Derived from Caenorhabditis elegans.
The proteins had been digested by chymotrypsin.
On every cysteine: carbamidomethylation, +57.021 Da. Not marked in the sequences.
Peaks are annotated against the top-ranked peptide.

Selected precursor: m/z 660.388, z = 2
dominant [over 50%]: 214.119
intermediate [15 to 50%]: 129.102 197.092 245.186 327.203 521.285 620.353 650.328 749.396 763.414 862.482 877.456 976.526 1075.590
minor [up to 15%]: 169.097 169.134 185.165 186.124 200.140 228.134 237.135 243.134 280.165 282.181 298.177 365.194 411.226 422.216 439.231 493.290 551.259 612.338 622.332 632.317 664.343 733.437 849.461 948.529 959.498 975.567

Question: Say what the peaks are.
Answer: 245.186 y2+ +IL; 214.119 b2+ +VN; 327.203 b3+ +I; 612.338 b6+ +EGV; 877.456 b8+ +QH; 439.231 b8++; 976.526 b9+ +V; 1075.590 b10+ +V; 975.567 y9-H2O+; 197.092 b2-NH3+; 959.498 b9-NH3+; 186.124 a2+; 849.461 a8+; 948.529 a9+; 200.140 internal NI-CO; 228.134 internal NI; 237.135 internal HV; 243.134 internal IE; 365.194 internal VQH; 422.216 internal GVQH

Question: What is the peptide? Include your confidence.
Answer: VNIEGVQHVVIL
Assignment confidence: almost certain, 98%
Not ruled out: -

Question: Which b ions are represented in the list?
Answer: b2, b3, b6, b8, b9 and b10.

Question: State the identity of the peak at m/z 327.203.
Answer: That peak, m/z 327.203, is b3+: the first 3 residues (VNI), charge 1+.